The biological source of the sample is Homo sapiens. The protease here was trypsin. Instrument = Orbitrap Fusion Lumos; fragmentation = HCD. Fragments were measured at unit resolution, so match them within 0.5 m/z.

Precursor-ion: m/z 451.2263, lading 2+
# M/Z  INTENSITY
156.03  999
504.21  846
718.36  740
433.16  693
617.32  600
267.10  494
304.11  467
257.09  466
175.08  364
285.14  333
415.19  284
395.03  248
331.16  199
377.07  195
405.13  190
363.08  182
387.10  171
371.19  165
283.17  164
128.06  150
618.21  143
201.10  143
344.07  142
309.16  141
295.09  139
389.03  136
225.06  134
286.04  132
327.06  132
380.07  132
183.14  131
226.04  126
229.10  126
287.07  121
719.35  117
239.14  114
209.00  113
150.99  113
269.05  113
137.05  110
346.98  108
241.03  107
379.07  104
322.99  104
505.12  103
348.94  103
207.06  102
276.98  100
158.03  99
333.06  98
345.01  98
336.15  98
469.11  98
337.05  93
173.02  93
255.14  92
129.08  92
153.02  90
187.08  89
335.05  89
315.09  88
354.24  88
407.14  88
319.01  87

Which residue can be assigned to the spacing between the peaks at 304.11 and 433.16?
Measured gap 129.05 versus residue mass 129.04: a match to glutamate (E).

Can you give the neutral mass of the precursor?
Mass (neutral) 900.438 Da, computed as (m/z − 1.00728) × 2.

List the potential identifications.
QRPSEER (very likely, 95%)

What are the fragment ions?
y1 at 175.08, y2 at 304.11, y3 at 433.16, y5 at 617.32, y5^2 at 309.16, b2 at 285.14, y1-17 at 158.03, y3-18 at 415.19, b2-18 at 267.10, a2 at 257.09, a3 at 354.24, y5 13C at 618.21